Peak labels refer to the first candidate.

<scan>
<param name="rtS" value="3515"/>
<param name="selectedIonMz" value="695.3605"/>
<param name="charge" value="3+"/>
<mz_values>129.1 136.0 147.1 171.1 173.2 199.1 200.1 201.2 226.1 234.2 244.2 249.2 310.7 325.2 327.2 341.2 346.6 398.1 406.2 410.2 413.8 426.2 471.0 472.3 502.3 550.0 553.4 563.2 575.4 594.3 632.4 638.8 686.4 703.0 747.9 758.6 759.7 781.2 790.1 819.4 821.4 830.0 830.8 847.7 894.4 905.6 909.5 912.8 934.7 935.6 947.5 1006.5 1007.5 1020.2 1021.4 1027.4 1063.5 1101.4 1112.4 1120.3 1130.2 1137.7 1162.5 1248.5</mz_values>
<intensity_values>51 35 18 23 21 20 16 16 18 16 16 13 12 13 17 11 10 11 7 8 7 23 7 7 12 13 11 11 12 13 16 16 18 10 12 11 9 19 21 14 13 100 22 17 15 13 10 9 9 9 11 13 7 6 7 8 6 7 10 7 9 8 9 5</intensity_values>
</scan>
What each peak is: 129.1 y1-H2O, 147.1 y1, 171.1 a2, 199.1 b2, 327.2 b3, 406.2 y3, 426.2 b4, 632.4 y5, 781.2 y13(2+), 819.4 b8, 830.0 y14(2+), 947.5 b9, 1006.5 y8, 1007.5 y8 iso1, 1137.7 y9
First choice: TPQVPPAQQMLNFPEKMK 99%
Modifications: none
Error: +0.1 ppm
Bonds covered: 10 of 17
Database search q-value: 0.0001
Order taken from the database: T1-P2, P6-Q8, L11-F13, P14-E15, K16-M17

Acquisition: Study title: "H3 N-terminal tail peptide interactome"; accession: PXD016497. Taxonomy: Xenopus laevis. Streptavidin beads carrying biotinylated H3.3 tail peptides incubated with interphase or mitotic egg extracts, washed, on-bead trypsin/LysC digestion, C18 StageTip desalting; RSLCnano nanoLC coupled to an Orbitrap Fusion Tribrid; Sequest HF search (Proteome Discoverer). Recorded for this sample: material: egg extract; extract: biotinylated H3.3 N-terminal tail peptide pull-down, streptavidin beads. Peptides were produced with trypsin as the protease. Fragmentation by HCD. Expect fragment mass errors of up to 0.5 m/z.